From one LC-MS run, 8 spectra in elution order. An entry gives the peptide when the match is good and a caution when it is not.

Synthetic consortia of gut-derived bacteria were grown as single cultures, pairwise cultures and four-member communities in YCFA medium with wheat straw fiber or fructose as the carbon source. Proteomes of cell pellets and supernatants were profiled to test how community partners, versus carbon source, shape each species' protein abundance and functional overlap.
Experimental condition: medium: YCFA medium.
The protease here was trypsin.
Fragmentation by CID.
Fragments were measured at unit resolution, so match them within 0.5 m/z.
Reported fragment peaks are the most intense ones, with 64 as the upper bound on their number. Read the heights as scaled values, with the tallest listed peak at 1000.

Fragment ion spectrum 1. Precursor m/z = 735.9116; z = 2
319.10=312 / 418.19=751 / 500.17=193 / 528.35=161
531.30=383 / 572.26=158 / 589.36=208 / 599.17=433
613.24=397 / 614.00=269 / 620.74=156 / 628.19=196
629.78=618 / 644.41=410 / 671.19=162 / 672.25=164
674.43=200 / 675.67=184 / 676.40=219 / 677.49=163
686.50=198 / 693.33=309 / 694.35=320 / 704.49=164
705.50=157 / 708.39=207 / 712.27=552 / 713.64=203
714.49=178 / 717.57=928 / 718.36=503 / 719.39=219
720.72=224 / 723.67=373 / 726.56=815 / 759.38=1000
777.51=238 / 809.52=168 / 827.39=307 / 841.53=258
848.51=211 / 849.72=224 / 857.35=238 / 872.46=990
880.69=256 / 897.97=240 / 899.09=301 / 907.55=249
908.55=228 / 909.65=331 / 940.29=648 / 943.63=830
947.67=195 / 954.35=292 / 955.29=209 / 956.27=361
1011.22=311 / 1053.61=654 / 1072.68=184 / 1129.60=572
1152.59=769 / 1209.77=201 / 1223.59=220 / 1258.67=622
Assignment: VIEGEALDLIVGSR
Assignment confidence: 99%
PTMs: none
Formula: C64H111N17O22
Calculated mass: 1469.8090 Da
Mass error: -0.2 ppm
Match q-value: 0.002
Peak identities: y3 at 319.10 | y4 at 418.19 | a5 at 500.17 | b5 at 528.35 | y5 at 531.30 | b6 at 599.17 | y12++ at 629.78 | y6 at 644.41 | y13++ at 686.50 | b7-H2O at 694.35 | b7 at 712.27 | prec-H2O++ at 726.56 | y7 at 759.38 | b8 at 827.39 | y8 at 872.46 | y9 at 943.63 | b10 at 1053.61 | y10 at 1072.68 | y11 at 1129.60 | b11 at 1152.59 | b12 at 1209.77 | y12 at 1258.67

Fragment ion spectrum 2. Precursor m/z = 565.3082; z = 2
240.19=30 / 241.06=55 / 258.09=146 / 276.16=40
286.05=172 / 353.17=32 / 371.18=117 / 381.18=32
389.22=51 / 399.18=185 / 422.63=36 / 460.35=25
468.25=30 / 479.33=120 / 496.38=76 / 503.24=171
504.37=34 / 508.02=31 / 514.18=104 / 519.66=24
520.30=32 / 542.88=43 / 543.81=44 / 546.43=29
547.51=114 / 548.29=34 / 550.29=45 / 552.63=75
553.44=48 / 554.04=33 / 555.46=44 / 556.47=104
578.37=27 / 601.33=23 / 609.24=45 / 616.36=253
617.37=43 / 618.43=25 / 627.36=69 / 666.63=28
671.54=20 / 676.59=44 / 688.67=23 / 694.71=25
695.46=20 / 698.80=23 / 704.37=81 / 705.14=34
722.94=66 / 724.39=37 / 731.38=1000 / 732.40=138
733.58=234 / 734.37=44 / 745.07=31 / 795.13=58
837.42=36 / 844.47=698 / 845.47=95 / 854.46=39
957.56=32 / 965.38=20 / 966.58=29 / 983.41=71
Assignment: N[Deamidated]GLLDLNLEK
Assignment confidence: 98%
PTMs: deamidation on N1
Formula: C49H84N12O18
Calculated mass: 1128.6027 Da
Mass error: -0.7 ppm
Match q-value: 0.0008
Peak identities: a3 or y2-H2O at 258.09 | y2 at 276.16 | b3 at 286.05 | a4 or y3-H2O at 371.18 | b4-H2O at 381.18 | y3 at 389.22 | b4 at 399.18 | y8++ at 479.33 | y4 at 503.24 | y4 isotope at 504.37 | b5 at 514.18 | prec-H2O++ at 556.47 | b6-H2O at 609.24 | y5 at 616.36 | y5 isotope at 617.37 | b6 at 627.36 | b7-NH3 at 724.39 | y6 at 731.38 | y6 isotope at 732.40 | b8-NH3 at 837.42 | y7 at 844.47 | y7 isotope at 845.47 | b8 at 854.46 | y8 at 957.56 | b9-H2O at 965.38 | b9 at 983.41

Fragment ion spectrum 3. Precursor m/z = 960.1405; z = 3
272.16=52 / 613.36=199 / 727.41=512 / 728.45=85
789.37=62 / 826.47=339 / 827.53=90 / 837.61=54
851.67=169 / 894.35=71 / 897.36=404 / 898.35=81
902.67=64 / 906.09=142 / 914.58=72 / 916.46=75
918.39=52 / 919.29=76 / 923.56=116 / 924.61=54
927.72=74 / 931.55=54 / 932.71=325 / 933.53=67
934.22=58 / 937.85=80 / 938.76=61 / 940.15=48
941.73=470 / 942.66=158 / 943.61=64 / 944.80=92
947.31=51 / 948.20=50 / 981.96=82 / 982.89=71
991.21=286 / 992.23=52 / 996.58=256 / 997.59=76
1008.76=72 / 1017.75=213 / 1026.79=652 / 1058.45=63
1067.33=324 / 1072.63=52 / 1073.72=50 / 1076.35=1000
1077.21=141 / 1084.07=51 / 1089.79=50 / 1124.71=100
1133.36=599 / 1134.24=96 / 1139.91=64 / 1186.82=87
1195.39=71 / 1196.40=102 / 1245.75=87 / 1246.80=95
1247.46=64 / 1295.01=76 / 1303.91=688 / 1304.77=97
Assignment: FLEFATTRPETMLGDTAVAVNPEDPR via the M+1 peak
Assignment confidence: 90%
PTMs: none
Formula: C126H197N33O42S
Calculated mass: 2876.4015 Da
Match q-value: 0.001
Peak identities: y2 at 272.16 | y5 at 613.36 | y6 at 727.41 | y6 isotope at 728.45 | y7 at 826.47 | y7 isotope at 827.53 | y8 at 897.36 | y8 isotope at 898.35 | b16++ at 906.09 | b17-H2O++ at 932.71 | b17++ at 941.73 | b18-H2O++ at 981.96 | b18++ at 991.21 | y9 at 996.58 | y9 isotope at 997.59 | b19-H2O++ at 1017.75 | b19++ at 1026.79 | b20-H2O++ at 1067.33 | b20++ at 1076.35 | b21++ at 1133.36 | b24++ at 1303.91

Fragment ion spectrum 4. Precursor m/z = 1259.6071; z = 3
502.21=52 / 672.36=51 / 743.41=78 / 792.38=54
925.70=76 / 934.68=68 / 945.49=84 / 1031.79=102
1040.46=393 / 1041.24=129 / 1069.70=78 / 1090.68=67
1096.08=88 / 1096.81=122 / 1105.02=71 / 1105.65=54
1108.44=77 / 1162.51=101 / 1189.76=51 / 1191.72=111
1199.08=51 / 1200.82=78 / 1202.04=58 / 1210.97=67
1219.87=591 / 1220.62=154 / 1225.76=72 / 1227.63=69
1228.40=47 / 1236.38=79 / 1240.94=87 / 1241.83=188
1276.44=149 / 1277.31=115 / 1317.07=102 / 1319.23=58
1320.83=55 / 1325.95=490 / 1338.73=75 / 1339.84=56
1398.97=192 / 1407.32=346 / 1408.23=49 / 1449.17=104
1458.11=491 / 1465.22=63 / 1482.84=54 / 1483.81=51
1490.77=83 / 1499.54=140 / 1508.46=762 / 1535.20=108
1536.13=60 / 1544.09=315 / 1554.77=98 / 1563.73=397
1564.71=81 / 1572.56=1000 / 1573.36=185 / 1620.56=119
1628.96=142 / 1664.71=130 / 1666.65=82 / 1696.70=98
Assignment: SVFDALGATTYVINDEPN[Deamidated]GTNINNNAGSTHIEGLQK via the M+1 peak
Assignment confidence: 50%
Other contenders: SVFDALGATTYVINDEPNGTNINNN[Deamidated]AGSTHIEGLQK via the M+1 peak, probability 10%; SVFDALGATTYVINDEPNGTNINN[Deamidated]NAGSTHIEGLQK via the M+1 peak, probability 10%; SVFDALGATTYVINDEPNGTNIN[Deamidated]NNAGSTHIEGLQK via the M+1 peak, probability 10%
Peak identities, assuming the first: b5-H2O at 502.21 | b7-H2O at 672.36 | b8-H2O at 743.41 | y18++ at 934.68 | b10-H2O at 945.49 | y20-H2O++ at 1031.79 | y20++ at 1040.46 | y10 at 1069.70 | y21-H2O++ at 1096.08 | y21++ at 1105.02 | b11-H2O at 1108.44 | y22++ at 1162.51 | y23++ at 1219.87 | b12 at 1225.76 | y24++ at 1276.44 | b13-H2O at 1320.83 | y25++ at 1325.95 | b13 at 1338.73 | b13 isotope at 1339.84 | y26++ at 1407.32 | y27-NH3++ or y27-H2O++ at 1449.17 | y27++ at 1458.11 | y14 at 1482.84 | y14 isotope at 1483.81 | y28++ at 1508.46 | y29-NH3++ or y29-H2O++ at 1535.20 | y29++ at 1544.09 | y30++ at 1572.56 | y31++ at 1628.96 | y32++ at 1664.71 | b32++ at 1666.65 | b16 at 1696.70

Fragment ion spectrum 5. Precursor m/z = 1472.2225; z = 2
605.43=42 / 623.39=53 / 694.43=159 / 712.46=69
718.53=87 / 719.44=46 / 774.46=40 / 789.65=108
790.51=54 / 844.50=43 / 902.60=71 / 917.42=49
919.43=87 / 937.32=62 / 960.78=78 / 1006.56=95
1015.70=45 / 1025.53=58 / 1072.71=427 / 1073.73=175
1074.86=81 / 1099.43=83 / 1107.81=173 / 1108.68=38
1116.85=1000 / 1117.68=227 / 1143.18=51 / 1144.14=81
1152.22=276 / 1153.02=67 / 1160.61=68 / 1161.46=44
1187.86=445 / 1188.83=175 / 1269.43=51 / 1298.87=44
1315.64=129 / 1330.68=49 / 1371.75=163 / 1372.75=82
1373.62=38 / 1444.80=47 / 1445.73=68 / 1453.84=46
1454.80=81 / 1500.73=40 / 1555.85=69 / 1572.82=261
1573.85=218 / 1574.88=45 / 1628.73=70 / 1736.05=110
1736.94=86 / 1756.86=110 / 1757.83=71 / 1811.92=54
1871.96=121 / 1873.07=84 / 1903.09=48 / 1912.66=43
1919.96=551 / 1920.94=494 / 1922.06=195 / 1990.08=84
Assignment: AAYTSFAPGASPSYGAEQN[Deamidated]GLLASLNSVAK
Assignment confidence: 98%
PTMs: deamidation on N19
Formula: C130H199N33O45
Calculated mass: 2942.4298 Da
Mass error: +0.2 ppm
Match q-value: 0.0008
Peak identities: b6-H2O at 623.39 | b7-H2O at 694.43 | b7 at 712.46 | y7 at 718.53 | y7 isotope at 719.44 | y8 at 789.65 | y8 isotope at 790.51 | y9 at 902.60 | b10-H2O at 919.43 | y19++ at 960.78 | b11-H2O at 1006.56 | y10 at 1015.70 | y11 at 1072.71 | y11 isotope at 1073.73 | y23-H2O++ at 1107.81 | y23++ at 1116.85 | y24-H2O++ at 1143.18 | y24++ at 1152.22 | y12 at 1187.86 | y12 isotope at 1188.83 | y26++ at 1269.43 | y13-NH3 at 1298.87 | y13 at 1315.64 | b14 at 1371.75 | b14 isotope at 1372.75 | y14 at 1444.80 | y16-NH3 at 1555.85 | y16 at 1572.82 | y16 isotope at 1573.85 | b17 at 1628.73 | y17 at 1736.05 | y17 isotope at 1736.94 | b18 at 1756.86 | b18 isotope at 1757.83 | b19 at 1871.96 | b19 isotope at 1873.07 | y19-NH3 at 1903.09 | y19 at 1919.96 | y19 isotope at 1920.94 | y20-NH3 at 1990.08

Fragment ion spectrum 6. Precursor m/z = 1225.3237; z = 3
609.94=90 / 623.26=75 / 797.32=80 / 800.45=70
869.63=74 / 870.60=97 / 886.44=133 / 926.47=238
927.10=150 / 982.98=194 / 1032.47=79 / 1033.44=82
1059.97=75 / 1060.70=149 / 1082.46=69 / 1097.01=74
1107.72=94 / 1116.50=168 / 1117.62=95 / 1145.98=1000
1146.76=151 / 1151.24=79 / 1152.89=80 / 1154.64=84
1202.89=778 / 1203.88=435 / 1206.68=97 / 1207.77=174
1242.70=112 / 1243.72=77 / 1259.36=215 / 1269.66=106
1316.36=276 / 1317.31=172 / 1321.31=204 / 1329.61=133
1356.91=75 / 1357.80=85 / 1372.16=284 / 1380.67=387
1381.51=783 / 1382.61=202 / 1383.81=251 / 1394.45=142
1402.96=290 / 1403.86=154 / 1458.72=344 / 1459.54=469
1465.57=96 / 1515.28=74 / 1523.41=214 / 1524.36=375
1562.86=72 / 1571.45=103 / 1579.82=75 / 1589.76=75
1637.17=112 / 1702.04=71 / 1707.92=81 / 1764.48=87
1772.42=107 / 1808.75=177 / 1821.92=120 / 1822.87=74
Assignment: TVAENLEGVENLNPEVIRPIENPYLPN[Deamidated]GGIAVLK via the M+1 peak
Assignment confidence: 40%
Other contenders: TVAENLEGVENLNPEVIRPIEN[Deamidated]PYLPNGGIAVLK via the M+1 peak, probability 5%
Peak identities, assuming the first: y9 at 869.63 | y10 at 982.98 | y11 or y21++ at 1145.98 | y22++ at 1202.89 | y23++ at 1259.36 | y24++ at 1316.36 | y13 at 1356.91 | y25-H2O++ at 1372.16 | y25++ at 1380.67 | b13 at 1383.81 | b25++ at 1402.96 | y27++ at 1458.72 | y28++ at 1523.41 | y30++ at 1637.17

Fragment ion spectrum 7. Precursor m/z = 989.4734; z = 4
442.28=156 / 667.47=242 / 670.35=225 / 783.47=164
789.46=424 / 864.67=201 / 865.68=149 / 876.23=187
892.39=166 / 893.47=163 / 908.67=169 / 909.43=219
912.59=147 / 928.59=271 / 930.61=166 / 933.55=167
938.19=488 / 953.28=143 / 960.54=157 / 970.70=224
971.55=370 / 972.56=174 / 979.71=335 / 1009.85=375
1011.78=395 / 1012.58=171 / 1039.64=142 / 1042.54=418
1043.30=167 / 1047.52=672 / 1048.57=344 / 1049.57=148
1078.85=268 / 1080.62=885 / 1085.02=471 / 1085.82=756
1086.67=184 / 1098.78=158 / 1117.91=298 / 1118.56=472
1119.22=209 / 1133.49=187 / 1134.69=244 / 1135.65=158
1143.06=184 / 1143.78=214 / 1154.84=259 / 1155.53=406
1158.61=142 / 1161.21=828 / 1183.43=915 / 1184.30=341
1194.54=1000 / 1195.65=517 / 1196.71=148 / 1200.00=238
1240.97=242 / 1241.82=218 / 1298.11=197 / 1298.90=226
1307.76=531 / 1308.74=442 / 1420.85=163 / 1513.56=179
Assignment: DGTTVQLN[Deamidated]VGEDEDDPVFFFSDLLIHLAAEQM[Oxidation]DKK via the M+1 peak
Assignment confidence: 40%
Other contenders: DGTTVQLNVGEDEDDPVFFFSDLLIHLAAEQM[Oxidation]DKK via the M+2 peak, probability 35%; DGTTVQ[Deamidated]LNVGEDEDDPVFFFSDLLIHLAAEQM[Oxidation]DKK via the M+1 peak, probability 15%
Peak identities, assuming the first: y20+++ at 789.46 | y15++ at 864.67 | y16++ at 938.19 | y17++ at 1011.78 | y27+++ at 1042.54 | y28+++ at 1080.62 | y18++ at 1085.02 | y29+++ at 1118.56 | y19++ at 1134.69 | y30+++ at 1161.21 | y20++ at 1183.43 | y21++ at 1240.97 | y22++ at 1298.11 | y26++ at 1513.56

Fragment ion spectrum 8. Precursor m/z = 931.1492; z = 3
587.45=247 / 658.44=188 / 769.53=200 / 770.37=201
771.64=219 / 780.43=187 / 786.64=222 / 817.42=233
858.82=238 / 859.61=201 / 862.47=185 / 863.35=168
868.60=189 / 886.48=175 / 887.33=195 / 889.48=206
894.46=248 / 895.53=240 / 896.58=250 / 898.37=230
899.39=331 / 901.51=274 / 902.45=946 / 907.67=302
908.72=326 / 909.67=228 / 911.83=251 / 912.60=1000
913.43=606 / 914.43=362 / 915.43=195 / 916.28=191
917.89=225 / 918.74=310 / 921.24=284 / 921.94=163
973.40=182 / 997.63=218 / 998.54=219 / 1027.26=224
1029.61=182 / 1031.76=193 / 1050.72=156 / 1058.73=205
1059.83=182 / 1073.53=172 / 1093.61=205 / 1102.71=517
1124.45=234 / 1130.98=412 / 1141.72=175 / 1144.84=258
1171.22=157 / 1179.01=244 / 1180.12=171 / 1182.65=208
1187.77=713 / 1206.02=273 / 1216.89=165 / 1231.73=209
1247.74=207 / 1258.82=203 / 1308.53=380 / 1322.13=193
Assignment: TVLIENEFGEVGVDGGFLQQAGIEIR via the M+1 peak
Assignment confidence: 90%
PTMs: none
Formula: C124H196N32O41
Calculated mass: 2789.4236 Da
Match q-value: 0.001
Peak identities: y5 at 587.45 | y6 at 658.44 | y15++ or b15++ at 780.43 | y7 at 786.64 | y17++ at 894.46 | b21++ at 1102.71 | b22++ at 1130.98 | y22++ at 1182.65 | b23++ at 1187.77 | y11 or b11 at 1231.73 | b25++ at 1308.53